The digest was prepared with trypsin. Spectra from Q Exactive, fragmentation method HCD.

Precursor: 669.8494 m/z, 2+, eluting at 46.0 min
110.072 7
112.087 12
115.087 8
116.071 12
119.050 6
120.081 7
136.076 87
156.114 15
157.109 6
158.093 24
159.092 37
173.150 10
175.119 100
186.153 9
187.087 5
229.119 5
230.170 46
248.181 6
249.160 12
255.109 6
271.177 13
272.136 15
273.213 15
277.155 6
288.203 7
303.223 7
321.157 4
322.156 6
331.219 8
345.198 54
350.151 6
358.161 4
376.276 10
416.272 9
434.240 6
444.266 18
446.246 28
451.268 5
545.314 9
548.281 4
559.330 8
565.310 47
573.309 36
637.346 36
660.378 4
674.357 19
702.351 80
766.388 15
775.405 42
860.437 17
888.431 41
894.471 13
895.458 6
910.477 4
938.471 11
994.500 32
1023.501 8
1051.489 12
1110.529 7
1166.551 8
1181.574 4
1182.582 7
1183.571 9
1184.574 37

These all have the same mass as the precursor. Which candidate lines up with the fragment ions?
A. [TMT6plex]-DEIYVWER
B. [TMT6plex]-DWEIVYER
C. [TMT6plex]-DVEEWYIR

Candidate C.

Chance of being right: 99%
Labelled peaks: [(112.087, "immonium R-NH3"), (136.076, "immonium Y"), (157.109, "y1-H2O"), (158.093, "y1-NH3"), (159.092, "immonium W"), (175.119, "y1"), (229.119, "internal VE"), (230.170, "whole tag"), (249.160, "internal YI-CO"), (271.177, "y2-NH3"), (277.155, "internal YI"), (288.203, "y2"), (322.156, "internal WY-CO"), (345.198, "b1"), (350.151, "internal WY"), (358.161, "internal VEE"), (416.272, "a2"), (434.240, "y3-NH3"), (444.266, "b2"), (451.268, "y3"), (545.314, "a3"), (573.309, "b3"), (637.346, "y4"), (674.357, "a4"), (702.351, "b4"), (766.388, "y5"), (860.437, "a5"), (888.431, "b5"), (994.500, "y7"), (1023.501, "a6"), (1051.489, "b6")]